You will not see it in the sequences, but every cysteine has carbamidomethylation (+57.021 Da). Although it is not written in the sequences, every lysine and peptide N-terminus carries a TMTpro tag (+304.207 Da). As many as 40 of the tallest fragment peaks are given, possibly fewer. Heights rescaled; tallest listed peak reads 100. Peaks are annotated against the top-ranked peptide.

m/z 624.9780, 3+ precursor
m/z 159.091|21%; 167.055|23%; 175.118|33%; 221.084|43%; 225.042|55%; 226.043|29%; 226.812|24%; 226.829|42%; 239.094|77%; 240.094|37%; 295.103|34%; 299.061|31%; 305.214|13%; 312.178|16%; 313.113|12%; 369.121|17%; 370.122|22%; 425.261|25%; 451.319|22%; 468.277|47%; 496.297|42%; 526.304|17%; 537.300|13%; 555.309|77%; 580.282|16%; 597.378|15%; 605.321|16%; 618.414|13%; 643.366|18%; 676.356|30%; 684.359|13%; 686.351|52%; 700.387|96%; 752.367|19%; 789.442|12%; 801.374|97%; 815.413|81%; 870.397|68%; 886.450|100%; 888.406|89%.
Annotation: 886.450 -> y8; 801.374 -> b4; 700.387 -> y6; 888.406 -> b5; 815.413 -> y7; 555.309 -> b2; 870.397 -> b5-H2O; 686.351 -> b3; 468.277 -> b1; 496.297 -> y4; 175.118 -> y1; 425.261 -> y3; 643.366 -> y5; 312.178 -> y2; 305.214 -> tag ion; 537.300 -> b2-H2O
ID: YSMDSVADGFALHR, probability 99%
Modified residues: only the fixed ones
Formula: C76[13C]7H126N20[15N]2O25S
Backbone bonds with an ion: 13 of 13
Species: Bdellovibrio bacteriovorus
Neutral mass: 1871.912 Da
Order not shown by the fragments: none

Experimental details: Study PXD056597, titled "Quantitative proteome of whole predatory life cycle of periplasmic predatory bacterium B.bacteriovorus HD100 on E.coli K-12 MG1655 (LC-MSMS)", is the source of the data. The sample was obtained from Bdellovibrio bacteriovorus HD100. The sample: strain: HD100 and K-12 MG1655; material: cell pellet; genotype: wild type; medium: Ca/HEPES buffer. Proteins were proteolysed with trypsin. These spectra were measured on Orbitrap Fusion Lumos.